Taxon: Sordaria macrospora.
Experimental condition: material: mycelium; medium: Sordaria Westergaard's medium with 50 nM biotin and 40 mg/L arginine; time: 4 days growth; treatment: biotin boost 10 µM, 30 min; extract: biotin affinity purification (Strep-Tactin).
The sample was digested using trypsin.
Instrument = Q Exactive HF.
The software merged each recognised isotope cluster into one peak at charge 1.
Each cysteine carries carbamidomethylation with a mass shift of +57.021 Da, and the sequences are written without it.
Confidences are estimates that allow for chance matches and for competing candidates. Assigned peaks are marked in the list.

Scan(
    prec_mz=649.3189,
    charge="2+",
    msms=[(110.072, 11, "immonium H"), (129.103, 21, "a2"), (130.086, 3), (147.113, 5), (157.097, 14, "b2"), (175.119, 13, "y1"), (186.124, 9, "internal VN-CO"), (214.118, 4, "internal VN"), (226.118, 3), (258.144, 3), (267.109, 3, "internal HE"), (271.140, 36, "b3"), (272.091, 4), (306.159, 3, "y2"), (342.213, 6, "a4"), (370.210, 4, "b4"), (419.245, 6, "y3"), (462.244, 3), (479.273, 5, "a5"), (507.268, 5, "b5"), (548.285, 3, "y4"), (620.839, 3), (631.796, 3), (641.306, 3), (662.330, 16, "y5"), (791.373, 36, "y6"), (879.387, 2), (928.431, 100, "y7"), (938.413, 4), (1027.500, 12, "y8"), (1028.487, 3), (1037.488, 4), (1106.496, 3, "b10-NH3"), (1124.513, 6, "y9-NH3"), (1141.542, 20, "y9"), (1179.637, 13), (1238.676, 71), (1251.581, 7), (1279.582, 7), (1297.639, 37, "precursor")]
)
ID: GVNVHENEIMR (99%)
Calculated mass: 1296.6245 Da
Protein: Coronin (SMACR_02227, A0A8S8ZN49)